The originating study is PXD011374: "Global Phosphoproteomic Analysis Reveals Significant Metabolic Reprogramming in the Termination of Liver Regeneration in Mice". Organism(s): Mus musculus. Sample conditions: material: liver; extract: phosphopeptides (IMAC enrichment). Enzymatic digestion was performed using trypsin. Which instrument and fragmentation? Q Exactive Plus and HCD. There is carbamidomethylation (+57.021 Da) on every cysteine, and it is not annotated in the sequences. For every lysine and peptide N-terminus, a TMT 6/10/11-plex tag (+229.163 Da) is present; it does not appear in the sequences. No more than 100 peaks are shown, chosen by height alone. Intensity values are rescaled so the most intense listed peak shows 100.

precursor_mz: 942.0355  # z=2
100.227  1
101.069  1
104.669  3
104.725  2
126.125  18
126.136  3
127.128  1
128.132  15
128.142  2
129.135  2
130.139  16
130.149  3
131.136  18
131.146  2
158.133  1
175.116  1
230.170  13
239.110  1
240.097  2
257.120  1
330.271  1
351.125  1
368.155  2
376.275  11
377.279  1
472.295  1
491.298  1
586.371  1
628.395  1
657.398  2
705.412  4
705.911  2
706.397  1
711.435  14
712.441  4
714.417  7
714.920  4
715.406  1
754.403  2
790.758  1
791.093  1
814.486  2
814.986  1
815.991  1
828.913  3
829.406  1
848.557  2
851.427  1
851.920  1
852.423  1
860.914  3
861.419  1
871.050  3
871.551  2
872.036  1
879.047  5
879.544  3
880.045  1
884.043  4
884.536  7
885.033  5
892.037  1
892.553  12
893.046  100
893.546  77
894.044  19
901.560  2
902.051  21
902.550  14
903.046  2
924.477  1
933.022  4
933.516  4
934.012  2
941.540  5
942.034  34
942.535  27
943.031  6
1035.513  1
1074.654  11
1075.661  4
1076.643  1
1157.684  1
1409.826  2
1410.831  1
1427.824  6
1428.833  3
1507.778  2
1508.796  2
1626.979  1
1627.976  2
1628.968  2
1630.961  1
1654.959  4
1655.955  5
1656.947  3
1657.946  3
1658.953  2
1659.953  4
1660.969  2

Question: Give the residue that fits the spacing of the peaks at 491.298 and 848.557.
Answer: The gap equals 357.259 and corresponds to lysine (K) with a TMT 6/10/11-plex tag, which has a residue mass of 357.258.

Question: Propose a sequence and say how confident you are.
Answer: {"LERT(+79.97)PEKDK": 0.99}

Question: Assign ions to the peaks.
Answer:
y1: 376.275
y2: 491.298
y3: 848.557
y5: 1074.654
y7^2: 706.397
b2: 472.295
b3: 628.395
b6: 1035.513
b8: 1507.778
b8^2: 754.403
y6-98: 1157.684
y7-98^2: 657.398
b4-98: 711.435
b8-98: 1409.826
b8-98^2: 705.412
p-98^2: 893.046
p-18^2: 933.022
p^2: 942.034
cleaved tag: 230.170
reporter ion: 126.125
reporter ion: 126.136
reporter ion: 127.128
reporter ion: 128.132
reporter ion: 128.142
reporter ion: 129.135
reporter ion: 130.139
reporter ion: 131.136
reporter ion: 131.146
y1 isotope: 377.279
b8-98^2 isotope: 705.911
b4-98 isotope: 712.441
p-98^2 isotope: 893.546
p-98^2 2nd isotope: 894.044
p-18^2 isotope: 933.516
p-18^2 2nd isotope: 934.012
p^2 isotope: 942.535
p^2 2nd isotope: 943.031
y5 isotope: 1075.661
b8-98 isotope: 1410.831

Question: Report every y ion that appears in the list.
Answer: y1, y2, y3, y5 and y7.

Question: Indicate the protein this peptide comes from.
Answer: E3 ubiquitin-protein ligase RBBP6 (Rbbp6, P97868), residues 1191 to 1199.